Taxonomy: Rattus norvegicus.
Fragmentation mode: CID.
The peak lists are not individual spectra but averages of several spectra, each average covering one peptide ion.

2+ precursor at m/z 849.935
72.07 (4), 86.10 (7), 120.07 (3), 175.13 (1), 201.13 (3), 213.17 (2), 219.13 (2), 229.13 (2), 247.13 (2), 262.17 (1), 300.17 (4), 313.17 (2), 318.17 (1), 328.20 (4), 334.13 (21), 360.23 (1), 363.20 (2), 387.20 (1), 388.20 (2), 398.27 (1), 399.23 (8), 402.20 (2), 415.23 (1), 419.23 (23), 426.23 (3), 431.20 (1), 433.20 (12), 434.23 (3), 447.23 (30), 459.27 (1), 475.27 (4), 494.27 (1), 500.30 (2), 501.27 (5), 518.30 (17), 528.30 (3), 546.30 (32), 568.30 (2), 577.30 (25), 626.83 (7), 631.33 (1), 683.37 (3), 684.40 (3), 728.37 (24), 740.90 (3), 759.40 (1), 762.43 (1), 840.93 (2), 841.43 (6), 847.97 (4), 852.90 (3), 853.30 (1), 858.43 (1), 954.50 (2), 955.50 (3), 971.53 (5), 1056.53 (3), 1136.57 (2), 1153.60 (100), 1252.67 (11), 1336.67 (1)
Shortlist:
1) FADIVPTNIPHMTSR (confidence 99%)
Mods: none; Intensity explained: 81%; Bonds covered: 9 of 14; Protein: Cytochrome P450 2D26 (Cyp2d26, P10634); Position in protein: 369-383; Order not shown by the fragments: F1-A2, P10-M12, T13-R15
Explained peaks:
72.07 4 ?
86.10 7 immonium L/I
120.07 3 ?
175.13 1 ?
201.13 3 ?
213.17 2 ?
219.13 2 ?
229.13 2 ?
247.13 2 ?
262.17 1 ?
300.17 4 ?
313.17 2 ?
318.17 1 ?
328.20 4 ?
334.13 21 b3
360.23 1 ?
363.20 2 y3
387.20 1 ?
388.20 2 ?
398.27 1 ?
399.23 8 int. ADIV
402.20 2 ?
415.23 1 ?
419.23 23 a4
426.23 3 int. PTNI
431.20 1 ?
433.20 12 ?
434.23 3 ?
447.23 30 b4
459.27 1 ?
475.27 4 ?
494.27 1 ?
500.30 2 ?
501.27 5 ?
518.30 17 a5
528.30 3 b5-H2O
546.30 32 b5
568.30 2 y10-H2O(2+)
577.30 25 y10(2+)
626.83 7 y11(2+)
631.33 1 ?
683.37 3 y12(2+)
684.40 3 ?
728.37 24 y6
740.90 3 y13(2+)
759.40 1 ?
762.43 1 ?
840.93 2 parent-H2O(2+)
841.43 6 y7
847.97 4 ?
852.90 3 ?
853.30 1 ?
858.43 1 b8
954.50 2 b9-NH3
955.50 3 y8
971.53 5 b9
1056.53 3 y9
1136.57 2 y10-NH3
1153.60 100 y10
1252.67 11 y11
1336.67 1 b12